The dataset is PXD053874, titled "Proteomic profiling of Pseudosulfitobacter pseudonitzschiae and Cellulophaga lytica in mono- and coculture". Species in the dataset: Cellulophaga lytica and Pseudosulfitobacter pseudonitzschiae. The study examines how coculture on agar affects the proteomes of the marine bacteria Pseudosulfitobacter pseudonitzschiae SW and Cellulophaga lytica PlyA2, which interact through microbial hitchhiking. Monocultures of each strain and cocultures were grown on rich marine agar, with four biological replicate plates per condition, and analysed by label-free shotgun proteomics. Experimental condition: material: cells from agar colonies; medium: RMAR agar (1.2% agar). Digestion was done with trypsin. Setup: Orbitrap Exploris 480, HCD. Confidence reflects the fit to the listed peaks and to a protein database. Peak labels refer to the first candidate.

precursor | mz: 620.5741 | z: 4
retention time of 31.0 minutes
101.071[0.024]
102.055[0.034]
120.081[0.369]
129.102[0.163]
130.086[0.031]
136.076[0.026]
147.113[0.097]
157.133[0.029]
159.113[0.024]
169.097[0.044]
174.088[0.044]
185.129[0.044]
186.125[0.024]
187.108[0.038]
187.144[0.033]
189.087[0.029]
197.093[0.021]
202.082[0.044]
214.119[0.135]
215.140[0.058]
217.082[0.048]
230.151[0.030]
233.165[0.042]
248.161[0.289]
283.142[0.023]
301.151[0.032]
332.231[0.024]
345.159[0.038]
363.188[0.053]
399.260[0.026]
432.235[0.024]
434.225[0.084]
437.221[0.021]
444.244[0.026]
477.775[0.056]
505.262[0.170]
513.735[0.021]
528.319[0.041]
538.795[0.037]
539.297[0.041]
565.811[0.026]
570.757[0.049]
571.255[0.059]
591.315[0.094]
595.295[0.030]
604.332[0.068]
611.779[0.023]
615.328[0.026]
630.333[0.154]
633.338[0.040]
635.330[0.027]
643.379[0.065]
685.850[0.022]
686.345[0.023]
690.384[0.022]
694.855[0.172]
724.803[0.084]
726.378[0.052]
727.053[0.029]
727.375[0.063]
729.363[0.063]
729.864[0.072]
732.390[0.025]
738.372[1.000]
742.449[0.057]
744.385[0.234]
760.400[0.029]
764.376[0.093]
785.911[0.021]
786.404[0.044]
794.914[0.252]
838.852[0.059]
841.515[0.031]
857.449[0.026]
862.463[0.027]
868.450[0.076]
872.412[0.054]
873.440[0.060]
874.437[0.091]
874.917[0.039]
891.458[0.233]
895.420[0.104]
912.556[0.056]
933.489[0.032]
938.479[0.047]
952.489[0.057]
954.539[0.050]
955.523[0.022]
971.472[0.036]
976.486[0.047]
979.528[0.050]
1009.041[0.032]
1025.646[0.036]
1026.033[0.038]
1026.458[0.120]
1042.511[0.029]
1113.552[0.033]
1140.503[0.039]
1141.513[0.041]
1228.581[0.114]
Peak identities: y1 +K = 147.113, y2 +T = 248.161, y3 +D = 363.188, y4 +A = 434.225, y5 +A = 505.262, y6 +V = 604.332, y7 +Q = 732.390, y10++ +RLE = 565.811, y11++ +E = 630.333, y12++ +E = 694.855, y13++ +S = 738.372, y14++ +L = 794.914, y15++ +F = 868.450, y17++ +SE = 976.486, y19+++ +KV = 727.053, b2 +NS = 202.082, b3 +V = 301.151, b5 +KV = 528.319, b7 +SE = 744.385, b8 +F = 891.458, b16++ = 938.479, y1-H2O = 129.102, y1-NH3 = 130.086, y2-H2O = 230.151, y12-H2O++ = 685.850, y12-NH3++ = 686.345, y13-H2O++ = 729.363, y13-NH3++ = 729.864, y14-H2O++ = 785.911, y14-NH3++ = 786.404, b3-H2O = 283.142, b7-H2O = 726.378, b8-H2O = 873.440, a2 = 174.088, internal-SV-CO = 159.113, internal-SV-H2O = 169.097, internal-SV = 187.108, internal-SE-CO = 189.087, internal-SE = 217.082, internal-KVSE = 444.244, imm Q = 101.071, imm E = 102.055, imm F = 120.081
Top hit: NSVKVSEFLSEERLEQVAADTK - 0.99
Mods: none
Formula: C106H175N29O39
Theoretical neutral mass: 2478.2602 Da
Share of listed intensity explained: 62%
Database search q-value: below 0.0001
From protein: Malate dehydrogenase (mdh, F0RGC3)
Neutral mass: 2478.267 Da
Residues whose order the peaks leave open: N1-S2, K4-V5, S6-E7, R13-E15